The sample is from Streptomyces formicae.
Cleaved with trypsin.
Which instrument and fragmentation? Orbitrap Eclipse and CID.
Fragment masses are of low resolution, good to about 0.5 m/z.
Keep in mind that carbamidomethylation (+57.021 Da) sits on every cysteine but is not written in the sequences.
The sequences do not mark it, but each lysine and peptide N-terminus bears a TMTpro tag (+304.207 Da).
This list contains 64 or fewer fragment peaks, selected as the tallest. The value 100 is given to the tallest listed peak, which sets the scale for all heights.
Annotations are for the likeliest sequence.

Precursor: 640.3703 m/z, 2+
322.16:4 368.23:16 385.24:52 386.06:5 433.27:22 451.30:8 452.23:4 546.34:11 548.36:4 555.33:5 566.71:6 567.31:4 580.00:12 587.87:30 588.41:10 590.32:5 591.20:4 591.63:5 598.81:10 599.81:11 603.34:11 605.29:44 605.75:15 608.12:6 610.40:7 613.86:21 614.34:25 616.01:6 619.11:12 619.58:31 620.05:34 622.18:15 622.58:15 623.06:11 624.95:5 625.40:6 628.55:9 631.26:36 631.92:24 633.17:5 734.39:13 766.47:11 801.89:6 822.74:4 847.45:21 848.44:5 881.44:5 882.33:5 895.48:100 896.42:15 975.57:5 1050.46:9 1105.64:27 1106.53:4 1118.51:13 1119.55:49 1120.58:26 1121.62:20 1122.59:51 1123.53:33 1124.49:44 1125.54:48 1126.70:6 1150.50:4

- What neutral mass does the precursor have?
  Neutral mass: 1278.726 Da; formula: (m/z − 1.00728) × 2.

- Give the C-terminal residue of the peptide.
  It is arginine (R).

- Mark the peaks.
  * 385.24 = y3
* 386.06 = y3 M+1
* 433.27 = b1
* 546.34 = b2
* 603.34 = b3
* 631.26 = prec-H2O++
* 734.39 = y6
* 766.47 = b4
* 847.45 = y7
* 848.44 = y7 M+1
* 895.48 = b5
* 896.42 = b5 M+1
* 975.57 = b6-NH3
* 1105.64 = b7
* 1106.53 = b7 M+1

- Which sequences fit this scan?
  QLGYEPLR
Probability correct: 95%